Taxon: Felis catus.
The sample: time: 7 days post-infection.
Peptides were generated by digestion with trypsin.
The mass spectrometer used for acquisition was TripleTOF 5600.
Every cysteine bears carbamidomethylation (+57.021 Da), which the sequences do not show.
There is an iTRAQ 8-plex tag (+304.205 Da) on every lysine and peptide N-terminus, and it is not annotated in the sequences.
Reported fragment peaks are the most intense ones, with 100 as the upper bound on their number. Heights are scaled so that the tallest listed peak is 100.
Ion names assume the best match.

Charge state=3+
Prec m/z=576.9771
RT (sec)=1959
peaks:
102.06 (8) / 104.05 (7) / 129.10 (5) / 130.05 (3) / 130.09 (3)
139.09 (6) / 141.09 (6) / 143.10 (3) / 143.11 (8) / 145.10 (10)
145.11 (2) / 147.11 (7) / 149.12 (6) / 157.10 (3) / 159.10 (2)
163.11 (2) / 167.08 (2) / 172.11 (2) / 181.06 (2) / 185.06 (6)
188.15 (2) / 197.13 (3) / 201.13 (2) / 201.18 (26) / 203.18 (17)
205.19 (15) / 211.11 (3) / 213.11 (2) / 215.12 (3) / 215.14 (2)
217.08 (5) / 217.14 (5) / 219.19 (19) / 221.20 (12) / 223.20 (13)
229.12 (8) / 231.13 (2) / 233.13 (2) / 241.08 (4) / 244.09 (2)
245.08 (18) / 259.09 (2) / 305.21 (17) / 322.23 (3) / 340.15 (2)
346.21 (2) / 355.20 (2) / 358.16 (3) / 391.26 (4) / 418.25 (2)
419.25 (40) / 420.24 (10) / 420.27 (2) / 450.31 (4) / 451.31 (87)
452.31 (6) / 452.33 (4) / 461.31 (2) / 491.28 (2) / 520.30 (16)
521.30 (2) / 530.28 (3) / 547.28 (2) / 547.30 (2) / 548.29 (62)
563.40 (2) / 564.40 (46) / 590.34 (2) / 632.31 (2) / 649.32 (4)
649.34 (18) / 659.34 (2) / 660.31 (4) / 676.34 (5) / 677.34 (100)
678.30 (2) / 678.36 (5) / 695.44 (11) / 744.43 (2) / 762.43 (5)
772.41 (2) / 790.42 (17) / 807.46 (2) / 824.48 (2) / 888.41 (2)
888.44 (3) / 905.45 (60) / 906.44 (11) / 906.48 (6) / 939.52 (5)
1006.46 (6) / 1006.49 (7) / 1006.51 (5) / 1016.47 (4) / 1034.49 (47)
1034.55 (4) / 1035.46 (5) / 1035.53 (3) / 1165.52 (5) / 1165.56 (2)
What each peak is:
* 102.06 = imm E
* 104.05 = imm M
* 229.12 = int ID
* 259.09 = int EE
* 305.21 = intact tag
* 340.15 = int EID-H2O
* 358.16 = int EID
* 391.26 = a_1
* 419.25 = b_1
* 451.31 = y_1
* 520.30 = a_2
* 530.28 = b_2-H2O
* 548.29 = b_2
* 564.40 = y_2
* 649.34 = a_3
* 659.34 = b_3-H2O
* 660.31 = b_3-NH3
* 677.34 = b_3
* 695.44 = y_3
* 762.43 = a_4
* 772.41 = b_4-H2O
* 790.42 = b_4
* 807.46 = y_4-NH3
* 824.48 = y_4
* 888.41 = b_5-NH3
* 905.45 = b_5
* 939.52 = y_5
* 1006.49 = a_6
* 1016.47 = b_6-H2O
* 1034.49 = b_6
* 1165.52 = b_7
Peptide: NEEIDEMLK, very high
Molecular formula: C60[13C]14H125N17[15N]2O25S | Precursor mass error: -7.5 ppm | Bond coverage: 8 of 8 | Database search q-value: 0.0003